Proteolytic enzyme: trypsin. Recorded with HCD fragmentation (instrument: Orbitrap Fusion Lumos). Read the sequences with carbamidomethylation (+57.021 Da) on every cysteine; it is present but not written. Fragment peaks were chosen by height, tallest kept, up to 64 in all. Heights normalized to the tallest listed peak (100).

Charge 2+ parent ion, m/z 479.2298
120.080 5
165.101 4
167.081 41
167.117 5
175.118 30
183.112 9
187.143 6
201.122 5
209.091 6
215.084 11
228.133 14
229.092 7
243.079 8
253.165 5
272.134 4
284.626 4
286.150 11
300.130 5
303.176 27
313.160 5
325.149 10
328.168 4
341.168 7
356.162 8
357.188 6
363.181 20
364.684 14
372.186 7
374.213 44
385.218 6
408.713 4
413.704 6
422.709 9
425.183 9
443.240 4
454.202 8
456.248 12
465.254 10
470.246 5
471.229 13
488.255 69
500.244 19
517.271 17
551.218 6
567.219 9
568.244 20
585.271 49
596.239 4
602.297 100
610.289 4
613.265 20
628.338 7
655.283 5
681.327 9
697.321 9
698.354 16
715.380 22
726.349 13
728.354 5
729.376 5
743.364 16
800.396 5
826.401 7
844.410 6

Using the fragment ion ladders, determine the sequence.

For precursor m/z 479.2298 and charge 2+: neutral mass 956.445 Da.

y ladder from the C-terminus, baseline water + proton = 19.018:
y1 175.118: +156.100 = R
y2 303.176: +128.058 = Q
y3 374.213: +71.037 = A
y4 488.255: +114.042 = N
y5 602.297: +114.042 = N
y6 715.380: +113.083 = L/I
Gap from the last y ion to MH+: 242.07 = an unread stretch

b ions: N-terminus first, starting mass one proton (1.007):
b(n) 243.079: +242.072 = an unread stretch
b(n) 356.162: +113.083 = L/I
b(n) 655.283: +299.121 = an unread stretch
The gap from the last b ion to the whole peptide (MH+, less water) is 284.16, which corresponds to possibly Q + R

Reading, N- to C-terminus: <242.072>LNNAQR (unresolved stretches are given as masses). Read L as L or I.

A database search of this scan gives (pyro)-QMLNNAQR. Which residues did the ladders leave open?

Gap 242.072 -> (pyro)-QM (242.073)
Its calculated mass is 956.450 Da, and the precursor gives 956.445.

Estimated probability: 99%
Peak identities:
602.297 → y5
488.255 → y4
585.271 → y5-NH3
374.213 → y3
175.118 → y1
303.176 → y2
715.380 → y6
698.354 → y6-NH3
228.133 → LN internal
471.229 → y4-NH3
286.150 → y2-NH3
215.084 → a2
567.219 → b5-NH3
356.162 → b3
243.079 → b2
229.092 → NN internal
357.188 → y3-NH3
655.283 → b6
470.246 → y4-H2O
300.130 → NNA internal
328.168 → a3